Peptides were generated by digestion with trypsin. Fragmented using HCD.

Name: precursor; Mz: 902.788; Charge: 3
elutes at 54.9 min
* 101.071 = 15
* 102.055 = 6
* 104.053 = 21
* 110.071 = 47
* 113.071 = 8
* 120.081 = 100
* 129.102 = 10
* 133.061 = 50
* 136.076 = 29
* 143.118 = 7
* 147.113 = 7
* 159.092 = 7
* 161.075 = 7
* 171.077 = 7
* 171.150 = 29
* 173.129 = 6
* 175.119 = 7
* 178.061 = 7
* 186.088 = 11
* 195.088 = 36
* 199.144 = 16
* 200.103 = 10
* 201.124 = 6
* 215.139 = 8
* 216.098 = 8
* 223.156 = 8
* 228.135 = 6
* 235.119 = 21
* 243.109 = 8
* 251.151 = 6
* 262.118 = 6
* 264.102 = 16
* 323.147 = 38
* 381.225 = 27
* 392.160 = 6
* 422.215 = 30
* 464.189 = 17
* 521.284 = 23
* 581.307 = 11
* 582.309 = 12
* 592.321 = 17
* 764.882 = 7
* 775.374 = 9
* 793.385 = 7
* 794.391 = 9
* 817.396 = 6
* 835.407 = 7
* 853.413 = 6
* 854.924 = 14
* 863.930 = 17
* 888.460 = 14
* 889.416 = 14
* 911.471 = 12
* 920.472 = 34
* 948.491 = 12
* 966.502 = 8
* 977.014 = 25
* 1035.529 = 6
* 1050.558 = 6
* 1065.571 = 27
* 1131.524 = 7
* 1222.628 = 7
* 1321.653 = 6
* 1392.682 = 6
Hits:
1) GHQVVASSSLVPHNDPTLLFTNAGMN - 99%
Mods: none | Intensity explained: 72% | Bonds covered: 16 of 25 | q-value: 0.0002 | Termini: one end was not made by the enzyme
Fragment matches:
* 101.071 = 15 = immonium Q
* 102.055 = 6 = unassigned
* 104.053 = 21 = immonium M
* 110.071 = 47 = immonium H
* 113.071 = 8 = unassigned
* 120.081 = 100 = immonium F
* 129.102 = 10 = unassigned
* 133.061 = 50 = y1
* 136.076 = 29 = unassigned
* 143.118 = 7 = unassigned
* 147.113 = 7 = unassigned
* 159.092 = 7 = unassigned
* 161.075 = 7 = unassigned
* 171.077 = 7 = unassigned
* 171.150 = 29 = int VV-CO
* 173.129 = 6 = int SL-CO
* 175.119 = 7 = unassigned
* 178.061 = 7 = unassigned
* 186.088 = 11 = int NA
* 195.088 = 36 = b2
* 199.144 = 16 = int VV
* 200.103 = 10 = unassigned
* 201.124 = 6 = int SL
* 215.139 = 8 = int TL
* 216.098 = 8 = int TN
* 223.156 = 8 = unassigned
* 228.135 = 6 = int QV
* 235.119 = 21 = int PH
* 243.109 = 8 = int NAG
* 251.151 = 6 = unassigned
* 262.118 = 6 = unassigned
* 264.102 = 16 = y2
* 323.147 = 38 = b3
* 381.225 = 27 = unassigned
* 392.160 = 6 = y4
* 422.215 = 30 = b4
* 464.189 = 17 = int PHND
* 521.284 = 23 = b5
* 581.307 = 11 = unassigned
* 582.309 = 12 = unassigned
* 592.321 = 17 = b6
* 764.882 = 7 = b15++
* 775.374 = 9 = unassigned
* 793.385 = 7 = unassigned
* 794.391 = 9 = unassigned
* 817.396 = 6 = unassigned
* 835.407 = 7 = b9-H2O
* 853.413 = 6 = b9
* 854.924 = 14 = b17-H2O++
* 863.930 = 17 = b17++
* 888.460 = 14 = unassigned
* 889.416 = 14 = unassigned
* 911.471 = 12 = b18-H2O++
* 920.472 = 34 = b18++
* 948.491 = 12 = b10-H2O
* 966.502 = 8 = b10
* 977.014 = 25 = b19++
* 1035.529 = 6 = unassigned
* 1050.558 = 6 = b20++
* 1065.571 = 27 = b11
* 1131.524 = 7 = unassigned
* 1222.628 = 7 = unassigned
* 1321.653 = 6 = unassigned
* 1392.682 = 6 = unassigned